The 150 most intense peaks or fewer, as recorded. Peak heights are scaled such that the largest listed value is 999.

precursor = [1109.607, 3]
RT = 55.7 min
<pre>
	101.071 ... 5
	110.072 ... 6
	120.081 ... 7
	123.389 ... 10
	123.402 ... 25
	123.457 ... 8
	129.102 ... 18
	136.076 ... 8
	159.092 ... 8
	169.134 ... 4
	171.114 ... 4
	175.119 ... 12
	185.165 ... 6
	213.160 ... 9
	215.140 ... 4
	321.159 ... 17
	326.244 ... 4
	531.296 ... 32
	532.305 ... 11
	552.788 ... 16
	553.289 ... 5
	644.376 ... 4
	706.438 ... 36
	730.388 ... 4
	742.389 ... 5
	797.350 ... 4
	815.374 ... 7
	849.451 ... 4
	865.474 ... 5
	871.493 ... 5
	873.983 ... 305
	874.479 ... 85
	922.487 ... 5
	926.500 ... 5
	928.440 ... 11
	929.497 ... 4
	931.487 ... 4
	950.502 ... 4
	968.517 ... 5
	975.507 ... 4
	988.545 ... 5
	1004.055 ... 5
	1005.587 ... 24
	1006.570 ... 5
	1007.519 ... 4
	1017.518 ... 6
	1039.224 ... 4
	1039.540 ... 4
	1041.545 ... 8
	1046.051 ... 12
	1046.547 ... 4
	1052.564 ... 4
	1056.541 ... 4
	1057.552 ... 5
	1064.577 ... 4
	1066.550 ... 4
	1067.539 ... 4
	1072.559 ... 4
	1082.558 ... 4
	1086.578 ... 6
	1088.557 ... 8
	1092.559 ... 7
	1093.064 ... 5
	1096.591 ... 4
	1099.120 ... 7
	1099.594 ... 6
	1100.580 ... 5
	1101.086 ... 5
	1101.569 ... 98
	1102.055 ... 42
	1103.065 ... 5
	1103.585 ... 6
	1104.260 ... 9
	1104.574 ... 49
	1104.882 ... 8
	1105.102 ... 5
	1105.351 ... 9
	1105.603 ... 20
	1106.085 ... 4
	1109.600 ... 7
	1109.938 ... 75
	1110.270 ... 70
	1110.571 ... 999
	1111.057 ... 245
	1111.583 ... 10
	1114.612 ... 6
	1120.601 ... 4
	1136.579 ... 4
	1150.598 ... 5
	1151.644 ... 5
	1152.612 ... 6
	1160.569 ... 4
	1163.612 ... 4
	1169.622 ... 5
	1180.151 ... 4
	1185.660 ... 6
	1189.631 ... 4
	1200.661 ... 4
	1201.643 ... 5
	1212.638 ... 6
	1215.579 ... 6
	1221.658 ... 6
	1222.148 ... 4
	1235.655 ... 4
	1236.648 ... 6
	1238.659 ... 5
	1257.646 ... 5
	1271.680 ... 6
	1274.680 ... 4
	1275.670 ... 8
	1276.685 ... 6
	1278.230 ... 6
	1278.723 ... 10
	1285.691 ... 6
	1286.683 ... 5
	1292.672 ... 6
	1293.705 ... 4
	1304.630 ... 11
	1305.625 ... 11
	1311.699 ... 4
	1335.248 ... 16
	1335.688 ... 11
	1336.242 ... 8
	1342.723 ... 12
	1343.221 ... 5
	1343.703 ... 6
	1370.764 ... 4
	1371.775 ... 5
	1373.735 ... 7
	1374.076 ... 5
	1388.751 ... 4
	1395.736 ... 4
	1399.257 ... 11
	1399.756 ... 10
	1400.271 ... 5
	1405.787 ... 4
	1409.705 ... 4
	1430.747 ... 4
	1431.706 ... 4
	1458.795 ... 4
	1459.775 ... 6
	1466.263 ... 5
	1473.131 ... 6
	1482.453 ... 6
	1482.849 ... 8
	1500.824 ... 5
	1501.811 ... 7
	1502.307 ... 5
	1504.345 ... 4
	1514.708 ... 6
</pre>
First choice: VLLAAADTFRAAAVEQLQSWADKLNIPIC(+71.04)K
Confidence: 30%
Measured neutral mass: 3325.799 Da
Assignments:
ion	m/z
imm. Q	101.071
imm. F	120.081
y1-H2O	129.102
imm. W	159.092
a2	185.165
b2	213.160
y2	321.159
b3	326.244
y4	531.296
y5	644.376
y7	871.493
b18-NH3++	926.500
y19++	1099.594
p-H2O+++	1103.585
p+++	1109.600
y9	1114.612
y10	1185.660
b12	1200.661
b14	1370.764
b14 isotope	1371.775
y12	1458.795

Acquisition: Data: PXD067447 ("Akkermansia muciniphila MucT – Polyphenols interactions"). Sample organism: Akkermansia muciniphila ATCC BAA-835. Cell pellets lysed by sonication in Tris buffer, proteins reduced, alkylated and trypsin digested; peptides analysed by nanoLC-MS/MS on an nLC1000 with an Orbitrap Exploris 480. Recorded for this sample: strain: MucT (ATCC BAA-835); material: cells; medium: basal medium; treatment: vehicle control; time: 12 h. The protein sample was treated with trypsin for digestion. Instrument: Orbitrap Exploris 480 (fragmentation by HCD).